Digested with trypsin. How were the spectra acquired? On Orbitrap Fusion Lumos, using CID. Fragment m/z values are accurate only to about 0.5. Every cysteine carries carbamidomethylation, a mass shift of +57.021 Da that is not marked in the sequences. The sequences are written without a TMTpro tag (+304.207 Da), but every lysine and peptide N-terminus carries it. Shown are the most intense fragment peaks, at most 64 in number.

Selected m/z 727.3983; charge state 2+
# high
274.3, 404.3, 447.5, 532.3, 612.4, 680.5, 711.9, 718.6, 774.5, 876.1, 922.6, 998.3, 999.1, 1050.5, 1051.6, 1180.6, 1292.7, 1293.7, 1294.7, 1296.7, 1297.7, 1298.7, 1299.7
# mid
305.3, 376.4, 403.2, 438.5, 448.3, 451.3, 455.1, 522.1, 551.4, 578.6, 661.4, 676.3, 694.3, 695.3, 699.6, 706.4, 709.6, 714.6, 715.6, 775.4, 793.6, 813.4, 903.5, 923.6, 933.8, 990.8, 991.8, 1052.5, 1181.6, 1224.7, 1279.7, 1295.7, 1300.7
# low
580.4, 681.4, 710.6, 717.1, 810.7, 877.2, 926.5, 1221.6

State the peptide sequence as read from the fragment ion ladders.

Precursor m/z 727.3983 at 2+ works out to 1452.782 Da neutral mass.

y series read C-terminus first; origin at water plus a proton (19.018):
y2 274.3: +255.3 = perhaps R + V (order unknown)
y3 403.2: +128.9 = E
y4 532.3: +129.1 = E
y5 661.4: +129.1 = E
y6 774.5: +113.1 = L/I
y7 903.5: +129.0 = E
y8 1050.5: +147.0 = F
Intact peptide (MH+) less the final y ion: 403.3 = V with the terminal +304.21

b ladder from the N-terminus, baseline proton = 1.007:
b1 404.3: +403.3 = V with the terminal +304.21
b2 551.4: +147.1 = F
b3 680.5: +129.1 = E
b4 793.6: +113.1 = L/I
b5 922.6: +129.0 = E
b7 1180.6: +258.0 = a mass that would fit E + E
b8 1279.7: +99.1 = V
Last b ion to whole peptide (MH+, less water): 156.1 = R

The peptide matched here is VFELEEEVR; its mass is calculated as 1452.778 Da. The steps do not tell L from I, so the letters chosen there are not shown by the ladders.

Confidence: 99%
Interpreted peaks:
| m/z | ion |
|---|---|
| 274.3 | y2 |
| 376.4 | a1 |
| 403.2 | y3 |
| 404.3 | b1 |
| 532.3 | y4 |
| 551.4 | b2 |
| 661.4 | y5 |
| 680.5 | b3 |
| 681.4 | b3+i |
| 718.6 | prec-H2O^2 |
| 774.5 | y6 |
| 775.4 | y6+i |
| 793.6 | b4 |
| 903.5 | y7 |
| 922.6 | b5 |
| 923.6 | b5+i |
| 1050.5 | y8 |
| 1180.6 | b7 |
| 1181.6 | b7+i |
| 1279.7 | b8 |